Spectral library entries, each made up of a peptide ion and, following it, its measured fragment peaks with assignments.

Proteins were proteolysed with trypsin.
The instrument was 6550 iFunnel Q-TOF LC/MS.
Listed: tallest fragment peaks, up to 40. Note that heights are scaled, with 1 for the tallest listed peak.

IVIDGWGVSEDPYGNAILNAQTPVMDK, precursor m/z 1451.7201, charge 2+
mz=86.096 h=0.13 assignment=imm L/I
mz=175.120 h=0.07
mz=213.160 h=0.20 assignment=b2
mz=262.139 h=0.16 assignment=y2
mz=393.179 h=0.21 assignment=y3
mz=402.245 h=0.09
mz=472.216 h=0.07 assignment=internal-IDGW
mz=571.288 h=0.21 assignment=y5-H2O
mz=589.300 h=1.00 assignment=y5
mz=628.310 h=0.09
mz=656.376 h=0.11 assignment=a6
mz=684.369 h=0.23 assignment=b6
mz=690.346 h=0.35 assignment=y6
mz=727.374 h=0.10 assignment=y14-H2O++
mz=741.390 h=0.21 assignment=b7
mz=812.466 h=0.07 assignment=a8
mz=818.407 h=0.14 assignment=y7
mz=840.461 h=0.24 assignment=b8
mz=870.916 h=0.38
mz=889.441 h=0.18 assignment=y8
mz=1003.484 h=0.25 assignment=y9
mz=1038.518 h=0.10 assignment=b10-H2O
mz=1116.567 h=0.29 assignment=y10
mz=1121.596 h=0.08
mz=1171.560 h=0.23 assignment=b11
mz=1229.651 h=0.08 assignment=y11
mz=1232.590 h=0.09
mz=1259.662 h=0.08
mz=1288.650 h=0.09
mz=1300.681 h=0.11 assignment=y12
mz=1354.359 h=0.17
mz=1354.688 h=0.25
mz=1355.024 h=0.21
mz=1442.703 h=0.07 assignment=parent-H2O++
mz=1443.208 h=0.17 assignment=parent-NH3++
mz=1466.725 h=0.13
mz=1471.749 h=0.10 assignment=y14
mz=1484.770 h=0.14
mz=1485.775 h=0.15
mz=1676.824 h=0.11
Chance of being right: 99%